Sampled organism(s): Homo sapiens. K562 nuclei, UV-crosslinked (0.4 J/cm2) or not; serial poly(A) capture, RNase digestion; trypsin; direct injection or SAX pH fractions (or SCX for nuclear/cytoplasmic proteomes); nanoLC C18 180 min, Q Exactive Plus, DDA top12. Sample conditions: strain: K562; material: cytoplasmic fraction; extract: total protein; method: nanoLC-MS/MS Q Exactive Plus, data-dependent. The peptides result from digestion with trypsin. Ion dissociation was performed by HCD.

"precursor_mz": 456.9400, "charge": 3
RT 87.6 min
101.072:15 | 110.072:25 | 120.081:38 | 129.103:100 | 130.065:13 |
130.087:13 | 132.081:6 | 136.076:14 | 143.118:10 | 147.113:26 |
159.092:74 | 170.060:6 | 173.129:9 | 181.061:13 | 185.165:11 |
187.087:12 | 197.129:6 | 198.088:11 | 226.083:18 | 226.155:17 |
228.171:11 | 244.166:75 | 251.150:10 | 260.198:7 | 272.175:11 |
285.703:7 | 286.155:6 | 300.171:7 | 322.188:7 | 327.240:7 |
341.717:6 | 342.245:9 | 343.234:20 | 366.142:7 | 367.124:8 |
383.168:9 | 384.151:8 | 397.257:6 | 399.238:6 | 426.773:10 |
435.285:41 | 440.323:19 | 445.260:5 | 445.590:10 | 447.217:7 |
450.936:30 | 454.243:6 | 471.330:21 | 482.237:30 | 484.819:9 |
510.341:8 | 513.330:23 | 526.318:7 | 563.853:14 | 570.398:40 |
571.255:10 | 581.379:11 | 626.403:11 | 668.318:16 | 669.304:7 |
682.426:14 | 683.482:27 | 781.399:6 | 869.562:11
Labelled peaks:
y1: 147.113
y2: 244.166
y3: 343.234
y4: 471.330
y5: 570.398
y5^2+: 285.703
y6: 683.482
y6^2+: 342.245
y7: 869.562
y7^2+: 435.285
y8^2+: 484.819
y9^2+: 513.330
y10^2+: 563.853
y1-18: 129.103
y1-17: 130.087
y2-18: 226.155
y7-17^2+: 426.773
b2-17: 226.083
b4-18: 383.168
b4-17: 384.151
b5-18: 482.237
b6-18: 668.318
b6-17: 669.304
b7-18: 781.399
a1: 101.072
p-18^3+: 450.936
int VP: 197.129
int VK: 228.171
int WL-28: 272.175
int VW: 286.155
int WL: 300.171
int VKV: 327.240
int VWL: 399.238
int LVKV: 440.323
Imm-W: 159.092
First choice: QNTGVWLVKVPK
P(correct): 99%
PTMs: none
Formula: C64H105N17O16
Calculated monoisotopic mass: 1367.7925 Da
Mass error: +4.1 ppm
Intensity explained: 71%
Species: Homo sapiens
Precursor neutral mass: 1367.798 Da